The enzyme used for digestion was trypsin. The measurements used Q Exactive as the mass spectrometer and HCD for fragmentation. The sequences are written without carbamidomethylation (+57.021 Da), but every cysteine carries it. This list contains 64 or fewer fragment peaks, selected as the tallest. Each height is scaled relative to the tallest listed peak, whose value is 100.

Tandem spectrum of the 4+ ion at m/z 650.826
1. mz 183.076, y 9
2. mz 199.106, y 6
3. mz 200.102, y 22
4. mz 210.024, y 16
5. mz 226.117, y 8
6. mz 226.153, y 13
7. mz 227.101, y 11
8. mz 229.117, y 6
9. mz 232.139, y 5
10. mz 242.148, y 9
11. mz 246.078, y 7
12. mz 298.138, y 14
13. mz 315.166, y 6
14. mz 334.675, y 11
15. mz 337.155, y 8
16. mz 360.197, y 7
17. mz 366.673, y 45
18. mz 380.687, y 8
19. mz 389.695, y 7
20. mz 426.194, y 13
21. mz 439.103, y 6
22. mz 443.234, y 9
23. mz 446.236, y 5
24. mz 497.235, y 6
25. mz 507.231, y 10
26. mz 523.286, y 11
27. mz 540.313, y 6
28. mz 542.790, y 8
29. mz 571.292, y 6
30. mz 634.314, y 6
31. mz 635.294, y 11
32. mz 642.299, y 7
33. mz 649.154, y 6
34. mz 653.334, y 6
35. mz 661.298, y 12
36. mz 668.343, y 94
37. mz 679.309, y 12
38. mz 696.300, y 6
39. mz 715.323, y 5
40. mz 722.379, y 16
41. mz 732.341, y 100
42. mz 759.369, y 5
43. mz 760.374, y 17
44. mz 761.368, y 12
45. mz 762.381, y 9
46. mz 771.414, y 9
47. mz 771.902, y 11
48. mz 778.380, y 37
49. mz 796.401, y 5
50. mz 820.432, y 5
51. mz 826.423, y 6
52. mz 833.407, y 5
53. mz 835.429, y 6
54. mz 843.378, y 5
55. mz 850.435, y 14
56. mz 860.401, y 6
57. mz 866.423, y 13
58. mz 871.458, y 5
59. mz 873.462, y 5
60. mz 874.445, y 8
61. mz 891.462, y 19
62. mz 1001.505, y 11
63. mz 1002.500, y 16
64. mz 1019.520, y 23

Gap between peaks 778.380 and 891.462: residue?
The step is 113.082; leucine or isoleucine (L/I) has residue mass 113.084 and matches it.

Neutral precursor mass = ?
Neutral mass = 4 × (m/z − 1.00728) = 2599.275 Da.

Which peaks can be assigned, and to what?
ion	m/z
b2-NH3	183.076
int(PT)	199.106
b2	200.102
int(QP)	226.117
int(PK)	226.153
int(PE)	227.101
y2	232.139
int(LQ)	242.148
int(PEA)	298.138
y6-CH4SO++	334.675
b3	337.155
y3	360.197
y6++	366.673
b8-H2O++	380.687
b8++	389.695
int(PEAQ)	426.194
y4-CH4SO	443.234
b9++	446.236
int(PEAQA)	497.235
y4	507.231
int(PKPEA)	523.286
y5-CH4SO	571.292
y5	635.294
b7-H2O	661.298
y6-CH4SO	668.343
b7	679.309
y6	732.341
b8-H2O	760.374
b8	778.380
y7-CH4SO	796.401
b16-H2O++	826.423
b16++	835.429
y7-NH3	843.378
y7	860.401
b9-H2O	873.462
b9-NH3	874.445
b9	891.462
b10-H2O	1001.505
b10-NH3	1002.500
b10	1019.520

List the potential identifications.
QAHSGPTVLQPKPEAQAQPQM[+15.9949]QGR (prob. 99%)

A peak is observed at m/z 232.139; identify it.
The peak at m/z 232.139 belongs to y2, i.e. the last 2 residues (GR), charge 1+.

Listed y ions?
y2, y3, y4, y5, y6 and y7.